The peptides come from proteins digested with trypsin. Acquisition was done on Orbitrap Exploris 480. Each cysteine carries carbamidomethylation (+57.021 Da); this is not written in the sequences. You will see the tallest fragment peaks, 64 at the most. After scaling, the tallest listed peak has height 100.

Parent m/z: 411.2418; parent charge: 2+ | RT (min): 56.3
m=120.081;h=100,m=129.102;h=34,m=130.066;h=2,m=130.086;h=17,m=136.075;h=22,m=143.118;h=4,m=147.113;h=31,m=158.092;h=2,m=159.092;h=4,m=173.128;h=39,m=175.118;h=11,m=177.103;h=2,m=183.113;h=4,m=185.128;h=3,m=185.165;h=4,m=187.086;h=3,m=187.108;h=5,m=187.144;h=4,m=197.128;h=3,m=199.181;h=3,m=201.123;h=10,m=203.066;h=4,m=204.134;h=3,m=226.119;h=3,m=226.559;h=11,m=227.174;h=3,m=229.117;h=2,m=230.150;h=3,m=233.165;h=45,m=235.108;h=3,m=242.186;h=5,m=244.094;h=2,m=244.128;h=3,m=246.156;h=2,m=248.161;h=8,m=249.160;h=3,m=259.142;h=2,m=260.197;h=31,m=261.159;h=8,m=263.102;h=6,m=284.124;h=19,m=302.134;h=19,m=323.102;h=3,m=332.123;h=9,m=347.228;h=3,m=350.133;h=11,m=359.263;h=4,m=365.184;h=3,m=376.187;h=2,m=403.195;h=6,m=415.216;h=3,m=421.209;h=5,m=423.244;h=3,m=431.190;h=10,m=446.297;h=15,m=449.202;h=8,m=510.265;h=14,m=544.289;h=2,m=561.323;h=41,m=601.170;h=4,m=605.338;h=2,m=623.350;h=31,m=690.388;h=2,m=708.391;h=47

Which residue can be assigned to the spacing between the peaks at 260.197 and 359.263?
The residue matching the gap of 99.066 is valine (V), residue mass 99.068.

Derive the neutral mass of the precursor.
That works out to 820.469 Da: (m/z − 1.00728) × 2.

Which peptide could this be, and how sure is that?
LFDSVIK
How sure: very high

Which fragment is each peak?
m/z 120.081: imm F
m/z 129.102: y(1)-18
m/z 130.086: y(1)-17
m/z 147.113: y(1)
m/z 187.108: SV internal
m/z 203.066: DS internal
m/z 233.165: a(2)
m/z 235.108: FD-28 internal
m/z 242.186: y(2)-18
m/z 260.197: y(2)
m/z 261.159: b(2)
m/z 263.102: FD internal
m/z 284.124: DSV-18 internal
m/z 302.134: DSV internal
m/z 332.123: FDS-18 internal
m/z 350.133: FDS internal
m/z 359.263: y(3)
m/z 376.187: b(3)
m/z 415.216: DSVI internal
m/z 446.297: y(4)
m/z 449.202: FDSV internal
m/z 561.323: y(5)
m/z 690.388: y(6)-18
m/z 708.391: y(6)